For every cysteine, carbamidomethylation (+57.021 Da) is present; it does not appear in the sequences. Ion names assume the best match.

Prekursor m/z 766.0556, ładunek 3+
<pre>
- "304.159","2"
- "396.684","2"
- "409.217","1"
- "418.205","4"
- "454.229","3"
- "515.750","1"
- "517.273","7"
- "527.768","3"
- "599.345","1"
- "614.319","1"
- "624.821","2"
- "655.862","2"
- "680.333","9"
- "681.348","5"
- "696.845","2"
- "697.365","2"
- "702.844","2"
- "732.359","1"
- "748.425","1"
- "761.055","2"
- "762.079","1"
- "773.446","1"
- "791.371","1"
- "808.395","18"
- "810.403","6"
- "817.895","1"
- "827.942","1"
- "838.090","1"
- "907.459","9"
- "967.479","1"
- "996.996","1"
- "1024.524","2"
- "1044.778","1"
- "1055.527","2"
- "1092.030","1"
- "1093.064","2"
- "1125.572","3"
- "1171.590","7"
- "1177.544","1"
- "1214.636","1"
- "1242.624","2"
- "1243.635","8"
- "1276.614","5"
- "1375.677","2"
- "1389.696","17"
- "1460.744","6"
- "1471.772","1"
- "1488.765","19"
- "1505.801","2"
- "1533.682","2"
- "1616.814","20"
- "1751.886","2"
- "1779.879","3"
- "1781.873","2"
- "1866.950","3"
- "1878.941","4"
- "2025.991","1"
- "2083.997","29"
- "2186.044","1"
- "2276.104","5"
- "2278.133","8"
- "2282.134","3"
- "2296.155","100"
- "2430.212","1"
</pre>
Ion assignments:
| m/z | ion |
|---|---|
| 304.16 | y2 |
| 418.21 | y3 |
| 517.27 | y4 |
| 680.33 | y5 |
| 808.40 | y6 |
| 907.46 | y7 |
| 454.23 | y7^2 |
| 527.77 | y8^2 |
| 1125.57 | y9 |
| 1866.95 | y15 |
| 2084.00 | y17 |
| 1092.03 | y18^2 |
| 1024.52 | b9 |
| 1171.59 | b10 |
| 1242.62 | b11 |
| 1389.70 | b12 |
| 1488.77 | b13 |
| 1616.81 | b14 |
| 1779.88 | b15 |
| 1878.94 | b16 |
| 997.00 | b17^2 |
| 791.37 | y6-17 |
| 1214.64 | a11 |
| 1751.89 | a15 |
| 2296.16 | p |
| 409.22 | int. HK[hydroxyisobutyryl]G |
Proposed sequence: IVGCSVHK[hydroxyisobutyryl]GFAFVQYVNER (confidence 0.90)
Formula: C104H158N28O29S
Error: -0.9 ppm
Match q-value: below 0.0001
Protein match: Heterogeneous nuclear ribonucleoproteins C1/C2 (Hnrnpc, Q9Z204)
Residues: 43-61
Taxon: Mus musculus

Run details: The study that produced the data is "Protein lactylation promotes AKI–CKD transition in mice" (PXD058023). Species: Mus musculus. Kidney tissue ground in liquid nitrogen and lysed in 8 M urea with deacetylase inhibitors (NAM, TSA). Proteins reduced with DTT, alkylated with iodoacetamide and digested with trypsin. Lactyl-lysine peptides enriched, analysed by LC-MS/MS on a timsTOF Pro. The sample: material: kidney. Digestion of the proteins employed trypsin. Run on timsTOF Pro. Charge deconvolution was applied to those fragments whose charge was readable.